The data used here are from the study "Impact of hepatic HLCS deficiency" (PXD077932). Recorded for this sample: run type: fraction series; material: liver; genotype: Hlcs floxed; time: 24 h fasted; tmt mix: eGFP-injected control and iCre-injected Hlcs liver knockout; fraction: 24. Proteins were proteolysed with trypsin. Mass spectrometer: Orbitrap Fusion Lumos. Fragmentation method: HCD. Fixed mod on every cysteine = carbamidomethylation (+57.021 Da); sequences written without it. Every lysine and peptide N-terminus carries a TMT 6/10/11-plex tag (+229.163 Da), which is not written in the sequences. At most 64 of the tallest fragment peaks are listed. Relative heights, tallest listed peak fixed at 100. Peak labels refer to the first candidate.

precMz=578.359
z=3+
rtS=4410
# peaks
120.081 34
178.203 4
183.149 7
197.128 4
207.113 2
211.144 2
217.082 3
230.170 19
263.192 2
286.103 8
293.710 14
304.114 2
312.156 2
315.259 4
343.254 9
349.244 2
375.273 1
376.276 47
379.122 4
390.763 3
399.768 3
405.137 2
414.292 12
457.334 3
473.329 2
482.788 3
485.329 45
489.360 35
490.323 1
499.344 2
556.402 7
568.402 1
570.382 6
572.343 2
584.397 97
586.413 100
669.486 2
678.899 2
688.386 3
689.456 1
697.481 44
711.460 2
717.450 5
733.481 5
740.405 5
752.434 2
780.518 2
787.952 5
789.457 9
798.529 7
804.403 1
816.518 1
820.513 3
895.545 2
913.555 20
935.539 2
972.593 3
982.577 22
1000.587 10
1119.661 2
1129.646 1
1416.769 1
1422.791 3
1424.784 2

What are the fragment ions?
ion	m/z
y1 +K	376.276
y2 +L	489.360
y3 +P	586.413
y3^2	293.710
y4 +F	733.481
y5 +S	820.513
y6 +D	935.539
b1 +I	343.254
b2 +A	414.292
b3 +A	485.329
b4 +V	584.397
b5 +L	697.481
b6 +T	798.529
b7 +D	913.555
b8 +S	1000.587
y3-18	568.402
b6-18	780.518
b7-18	895.545
b8-18	982.577
b9-18	1129.646
a1	315.259
a3	457.334
a4	556.402
a5	669.486
a8	972.593
int(PL-28)	183.149
int(PL)	211.144
int(TD)	217.082
int(TDS-18)	286.103
int(TDS)	304.114
immonium F	120.081
whole tag	230.170

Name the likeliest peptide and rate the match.
IAAVLTDSFPLK, 99%

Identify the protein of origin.
Alpha-tocopherol transfer protein (Ttpa, Q8BWP5), residues 179 to 190.

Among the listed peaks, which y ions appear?
y1, y2, y3, y4, y5 and y6.